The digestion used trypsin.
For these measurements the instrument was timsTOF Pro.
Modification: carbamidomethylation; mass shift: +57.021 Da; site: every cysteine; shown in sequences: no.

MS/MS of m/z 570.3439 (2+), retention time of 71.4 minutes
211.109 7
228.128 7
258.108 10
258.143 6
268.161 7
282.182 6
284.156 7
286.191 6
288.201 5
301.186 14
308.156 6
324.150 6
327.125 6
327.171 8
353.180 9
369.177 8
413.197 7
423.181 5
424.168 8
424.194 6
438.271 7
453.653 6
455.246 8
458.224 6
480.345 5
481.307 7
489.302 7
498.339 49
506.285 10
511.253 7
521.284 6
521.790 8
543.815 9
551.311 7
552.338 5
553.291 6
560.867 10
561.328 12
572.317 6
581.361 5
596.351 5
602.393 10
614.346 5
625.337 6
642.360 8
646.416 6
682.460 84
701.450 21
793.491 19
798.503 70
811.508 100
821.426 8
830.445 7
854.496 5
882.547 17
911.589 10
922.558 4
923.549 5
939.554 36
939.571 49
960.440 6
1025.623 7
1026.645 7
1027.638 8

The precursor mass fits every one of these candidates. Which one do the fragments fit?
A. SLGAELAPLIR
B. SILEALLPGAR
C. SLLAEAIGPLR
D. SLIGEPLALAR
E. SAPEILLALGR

Answer A: SLGAELAPLIR.

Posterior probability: 0.99
Assignments: 288.20 y2 +IR, 498.34 y4 +PL, 682.46 y6 +LA, 811.51 y7 +E, 882.55 y8 +A, 939.55 y9 +G, 258.14 b3 +SLG, 458.22 b5 +AE, 481.31 y4-17, 793.49 y7-18, 553.29 b6-18, 561.33 prec-18^2+, 258.11 int GAE, 282.18 int LAP